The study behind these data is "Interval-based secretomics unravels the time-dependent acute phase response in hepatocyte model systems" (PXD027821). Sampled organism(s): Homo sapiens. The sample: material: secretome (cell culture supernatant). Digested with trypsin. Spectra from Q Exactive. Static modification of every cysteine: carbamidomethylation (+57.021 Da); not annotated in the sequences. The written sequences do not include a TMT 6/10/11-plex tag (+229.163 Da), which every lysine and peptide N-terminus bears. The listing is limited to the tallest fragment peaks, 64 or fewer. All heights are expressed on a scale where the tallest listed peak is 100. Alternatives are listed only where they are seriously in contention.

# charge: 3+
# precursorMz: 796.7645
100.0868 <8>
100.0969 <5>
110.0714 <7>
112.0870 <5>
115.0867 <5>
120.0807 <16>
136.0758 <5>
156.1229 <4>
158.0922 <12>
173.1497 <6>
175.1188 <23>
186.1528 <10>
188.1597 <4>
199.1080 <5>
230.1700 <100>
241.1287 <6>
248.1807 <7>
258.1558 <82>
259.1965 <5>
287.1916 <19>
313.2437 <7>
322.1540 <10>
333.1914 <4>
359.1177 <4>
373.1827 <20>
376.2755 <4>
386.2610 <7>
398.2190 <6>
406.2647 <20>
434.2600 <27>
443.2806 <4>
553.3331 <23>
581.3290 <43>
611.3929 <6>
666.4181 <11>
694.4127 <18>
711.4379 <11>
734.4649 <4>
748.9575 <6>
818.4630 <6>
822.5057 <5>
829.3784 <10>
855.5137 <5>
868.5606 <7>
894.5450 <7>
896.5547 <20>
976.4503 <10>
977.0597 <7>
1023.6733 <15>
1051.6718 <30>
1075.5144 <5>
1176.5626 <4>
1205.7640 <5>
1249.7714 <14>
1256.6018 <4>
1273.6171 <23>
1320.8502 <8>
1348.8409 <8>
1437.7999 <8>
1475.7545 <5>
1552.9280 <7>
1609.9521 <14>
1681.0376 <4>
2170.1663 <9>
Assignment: GFFIKPTVFGGVQDDM[Oxidation]R
Probability: 0.99
Mods: oxidation on M16
Formula: C104[13C]8H172N24[15N]2O29S
Calculated mass: 2387.2713 Da
Error: +0.1 ppm
Bonds covered: 11 of 16
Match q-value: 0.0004
Protein's organism: Homo sapiens
Neutral mass: 2387.272 Da
Interpreted peaks:
230.1700: tag ion
258.1558: y2-CH4SO+
581.3290: b3+
1051.6718: b5+
434.2600: b2+
175.1188: y1+
1273.6171: y12-CH4SO+
553.3331: a3+
406.2647: a2+
373.1827: y3-CH4SO+
287.1916: b1+
694.4127: b4+
120.0807: Imm-F
1023.6733: a5+
1249.7714: b7+
1609.9521: b11+
158.0922: y1-NH3+
666.4181: a4+
322.1540: y2+
976.4503: y9-CH4SO+
829.3784: y8-CH4SO+
1348.8409: b8+
1320.8502: a8+
1552.9280: b10+
1075.5144: y10-CH4SO+
112.0870: Imm-R-NH3
259.1965: a1+
359.1177: internal QDD
1176.5626: y11-CH4SO+